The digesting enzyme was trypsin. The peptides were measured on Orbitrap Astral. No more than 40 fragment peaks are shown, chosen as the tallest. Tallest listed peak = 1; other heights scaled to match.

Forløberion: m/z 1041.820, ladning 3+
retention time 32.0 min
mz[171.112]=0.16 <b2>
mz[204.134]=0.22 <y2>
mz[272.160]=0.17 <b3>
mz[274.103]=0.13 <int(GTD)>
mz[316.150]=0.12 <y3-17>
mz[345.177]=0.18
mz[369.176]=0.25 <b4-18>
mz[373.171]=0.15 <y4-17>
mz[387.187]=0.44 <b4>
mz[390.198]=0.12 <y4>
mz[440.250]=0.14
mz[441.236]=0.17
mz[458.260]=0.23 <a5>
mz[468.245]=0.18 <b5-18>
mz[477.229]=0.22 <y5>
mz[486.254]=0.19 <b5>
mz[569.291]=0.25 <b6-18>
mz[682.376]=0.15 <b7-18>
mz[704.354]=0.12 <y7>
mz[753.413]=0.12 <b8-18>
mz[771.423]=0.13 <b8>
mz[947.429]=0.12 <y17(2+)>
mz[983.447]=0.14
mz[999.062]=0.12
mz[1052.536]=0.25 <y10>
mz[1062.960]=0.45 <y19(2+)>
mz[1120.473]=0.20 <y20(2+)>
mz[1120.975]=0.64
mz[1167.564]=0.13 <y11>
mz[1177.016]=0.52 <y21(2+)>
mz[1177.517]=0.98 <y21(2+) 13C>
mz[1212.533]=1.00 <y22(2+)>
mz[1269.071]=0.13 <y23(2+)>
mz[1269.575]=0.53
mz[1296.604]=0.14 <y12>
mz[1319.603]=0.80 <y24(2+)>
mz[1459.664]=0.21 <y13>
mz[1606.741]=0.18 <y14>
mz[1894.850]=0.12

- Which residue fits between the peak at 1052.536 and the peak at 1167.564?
  It works out to 115.028, which fits aspartate (D) (residue mass 115.027).

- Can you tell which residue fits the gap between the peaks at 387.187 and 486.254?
  Observed 99.067, residue mass 99.068, matched to valine (V).

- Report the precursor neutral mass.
  Evaluating 3 × (m/z − 1.00728) gives 3122.438 Da.

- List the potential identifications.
  LGTDVTLALDC(+57.02)AASEFYEDGKYNLSGEGK, near certain, 99%

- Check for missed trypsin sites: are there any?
  Missed sites: 1, after K21.

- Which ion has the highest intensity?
  m/z 1212.533: y22(2+), the last 22 residues (ALDCAASEFYEDGKYNLSGEGK), charge 2+.

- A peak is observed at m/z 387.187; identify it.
  The signal at m/z 387.187 corresponds to b4, namely the first 4 residues (LGTD), charge 1+.